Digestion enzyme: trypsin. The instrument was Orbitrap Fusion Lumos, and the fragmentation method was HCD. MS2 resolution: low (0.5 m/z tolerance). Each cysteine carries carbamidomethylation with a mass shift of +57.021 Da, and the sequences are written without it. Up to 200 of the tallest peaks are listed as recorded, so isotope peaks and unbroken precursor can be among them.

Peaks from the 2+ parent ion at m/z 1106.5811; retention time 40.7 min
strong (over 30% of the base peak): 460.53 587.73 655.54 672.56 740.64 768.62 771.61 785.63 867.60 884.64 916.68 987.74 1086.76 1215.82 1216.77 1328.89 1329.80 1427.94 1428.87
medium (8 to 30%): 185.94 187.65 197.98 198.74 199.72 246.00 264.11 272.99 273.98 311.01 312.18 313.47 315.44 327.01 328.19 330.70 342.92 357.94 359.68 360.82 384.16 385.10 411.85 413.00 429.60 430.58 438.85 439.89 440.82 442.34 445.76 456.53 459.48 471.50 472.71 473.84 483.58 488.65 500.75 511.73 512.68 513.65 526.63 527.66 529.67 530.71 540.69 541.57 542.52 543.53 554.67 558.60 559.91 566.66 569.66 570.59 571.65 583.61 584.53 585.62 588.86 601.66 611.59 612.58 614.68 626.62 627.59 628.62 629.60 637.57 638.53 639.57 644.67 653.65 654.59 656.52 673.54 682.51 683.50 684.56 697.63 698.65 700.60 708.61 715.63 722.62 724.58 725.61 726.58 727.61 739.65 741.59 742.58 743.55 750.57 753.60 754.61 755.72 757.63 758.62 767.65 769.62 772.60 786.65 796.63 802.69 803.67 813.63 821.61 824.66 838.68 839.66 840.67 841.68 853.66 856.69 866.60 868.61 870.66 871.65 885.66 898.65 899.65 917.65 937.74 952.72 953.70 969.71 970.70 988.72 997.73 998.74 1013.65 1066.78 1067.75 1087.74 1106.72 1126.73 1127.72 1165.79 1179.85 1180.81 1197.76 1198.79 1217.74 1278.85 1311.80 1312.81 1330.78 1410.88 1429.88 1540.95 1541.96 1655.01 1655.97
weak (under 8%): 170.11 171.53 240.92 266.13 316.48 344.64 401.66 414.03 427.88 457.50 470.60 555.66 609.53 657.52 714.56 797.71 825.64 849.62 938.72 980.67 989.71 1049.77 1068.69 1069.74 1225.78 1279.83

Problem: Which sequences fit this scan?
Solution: IAEDENLVLEVANSQKPVLM
Estimated confidence: almost certain

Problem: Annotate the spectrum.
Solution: y4 = 459.48 | y5 = 587.73 | y5 isotope = 588.86 | b6-NH3 = 655.54 | b6-NH3 isotope = 656.52 | b6 = 672.56 | b6 isotope = 673.54 | y6-H2O = 697.63 | y13^2+ = 714.56 | y6 = 715.63 | b7-NH3 = 768.62 | b7-NH3 isotope = 769.62 | b7 = 785.63 | b7 isotope = 786.65 | y7 = 802.69 | y7 isotope = 803.67 | b8-H2O = 866.60 | b8-NH3 = 867.60 | b8-NH3 isotope = 868.61 | b8 = 884.64 | b8 isotope = 885.66 | y8-H2O = 898.65 | y8-NH3 = 899.65 | y8 = 916.68 | y8 isotope = 917.65 | a9 or y9-H2O = 969.71 | b9-NH3 = 980.67 | y9 = 987.74 | y9 isotope = 988.72 | b9 = 997.73 | b9 isotope = 998.74 | y10 = 1086.76 | y10 isotope = 1087.74 | b10 = 1126.73 | b10 isotope = 1127.72 | y11-NH3 = 1198.79 | y11 = 1215.82 | y11 isotope = 1216.77 | b11 = 1225.78 | b12-H2O = 1278.85 | y12 = 1328.89 | y12 isotope = 1329.80 | b13 = 1410.88 | y13 = 1427.94 | y13 isotope = 1428.87 | y15 = 1655.01 | y15 isotope = 1655.97

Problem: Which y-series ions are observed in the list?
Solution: y4, y5, y6, y7, y8, y9, y10, y11, y12, y13 and y15.

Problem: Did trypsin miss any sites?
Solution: It has none.